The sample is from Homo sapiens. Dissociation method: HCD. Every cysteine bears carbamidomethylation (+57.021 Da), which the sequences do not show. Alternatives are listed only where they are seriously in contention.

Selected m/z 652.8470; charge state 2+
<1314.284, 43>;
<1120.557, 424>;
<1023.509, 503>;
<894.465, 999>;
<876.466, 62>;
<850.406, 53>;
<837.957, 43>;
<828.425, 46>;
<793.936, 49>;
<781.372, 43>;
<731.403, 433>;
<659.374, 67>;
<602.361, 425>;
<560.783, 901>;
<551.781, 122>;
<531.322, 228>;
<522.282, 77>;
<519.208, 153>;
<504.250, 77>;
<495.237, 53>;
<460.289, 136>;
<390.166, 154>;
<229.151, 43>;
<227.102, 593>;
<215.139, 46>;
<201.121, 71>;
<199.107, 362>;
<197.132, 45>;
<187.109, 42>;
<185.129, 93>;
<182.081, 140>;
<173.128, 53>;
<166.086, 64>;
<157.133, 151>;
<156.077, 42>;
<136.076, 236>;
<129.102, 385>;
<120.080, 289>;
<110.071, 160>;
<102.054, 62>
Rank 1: LAPEYEAAATRL [very high]
Backbone bonds with an ion: 7 of 11
From protein: Protein disulfide-isomerase A3 (PDIA3, P30101)
Protein's organism: Homo sapiens
Measured neutral mass: 1303.679 Da
Order not fixed by the main ion series: L1-A2, A9-L12
Fragment matches: [(460.29, "y4"), (531.32, "y5"), (602.36, "y6"), (731.40, "y7"), (894.47, "y8"), (1023.51, "y9"), (1120.56, "y10"), (560.78, "y10++"), (185.13, "b2"), (551.78, "y10-H2O++"), (157.13, "a2"), (199.11, "int(PE-CO)"), (227.10, "int(PE)"), (390.17, "int(PEY)"), (519.21, "int(PEYE)"), (102.05, "immonium E"), (136.08, "immonium Y")]